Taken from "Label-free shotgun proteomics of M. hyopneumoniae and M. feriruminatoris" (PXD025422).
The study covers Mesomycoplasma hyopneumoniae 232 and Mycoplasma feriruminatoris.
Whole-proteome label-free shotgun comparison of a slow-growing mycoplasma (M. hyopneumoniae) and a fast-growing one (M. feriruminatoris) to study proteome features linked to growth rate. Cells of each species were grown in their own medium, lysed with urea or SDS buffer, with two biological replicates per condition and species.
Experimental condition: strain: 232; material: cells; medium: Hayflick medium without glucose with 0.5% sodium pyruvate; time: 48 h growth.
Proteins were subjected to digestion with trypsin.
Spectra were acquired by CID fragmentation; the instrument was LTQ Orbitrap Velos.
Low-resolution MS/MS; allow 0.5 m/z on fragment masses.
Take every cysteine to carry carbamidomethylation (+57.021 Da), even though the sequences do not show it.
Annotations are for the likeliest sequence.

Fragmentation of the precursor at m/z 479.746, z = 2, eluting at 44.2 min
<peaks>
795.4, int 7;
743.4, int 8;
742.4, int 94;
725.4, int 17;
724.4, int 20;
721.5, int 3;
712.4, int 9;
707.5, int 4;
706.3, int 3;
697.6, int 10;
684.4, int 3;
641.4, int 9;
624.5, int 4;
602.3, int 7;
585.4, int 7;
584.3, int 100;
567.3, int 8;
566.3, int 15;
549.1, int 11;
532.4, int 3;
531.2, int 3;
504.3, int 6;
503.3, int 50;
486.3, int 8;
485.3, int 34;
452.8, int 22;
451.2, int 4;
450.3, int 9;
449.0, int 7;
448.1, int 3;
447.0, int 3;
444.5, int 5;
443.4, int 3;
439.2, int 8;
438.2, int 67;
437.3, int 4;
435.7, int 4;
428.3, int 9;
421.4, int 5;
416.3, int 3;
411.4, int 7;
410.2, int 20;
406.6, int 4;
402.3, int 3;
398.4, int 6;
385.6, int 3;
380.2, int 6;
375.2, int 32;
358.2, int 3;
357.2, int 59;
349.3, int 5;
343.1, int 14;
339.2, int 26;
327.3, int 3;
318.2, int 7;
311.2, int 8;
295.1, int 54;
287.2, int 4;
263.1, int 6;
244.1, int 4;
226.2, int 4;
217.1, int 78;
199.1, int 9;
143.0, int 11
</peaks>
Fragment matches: y2 +PT at 217.1, y3 +T at 318.2, y4 +G at 375.2, y5 +Q at 503.3, y6 +V at 602.3, b2 +EN at 244.1, b3 +L at 357.2, b5 +VQ at 584.3, b6 +G at 641.4, b7 +T at 742.4, y2-H2O at 199.1, b2-H2O at 226.2, b3-H2O at 339.2, b4-H2O at 438.2, b5-H2O at 566.3, b7-H2O at 724.4, b3 M+1 at 358.2, y5 M+1 at 504.3, b5 M+1 at 585.4, b7 M+1 at 743.4
Top candidate: ENLVQGTPT [secure, 99%]
Mods: none
Molecular formula: C40H67N11O16
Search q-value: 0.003
Protein: Thioredoxin (trxA, Q600Q8)
Residues: 69-77
Observed mass: 957.477 Da
Peptide ends: one end was not made by the enzyme
Residues whose order the peaks leave open: E1-N2, P8-T9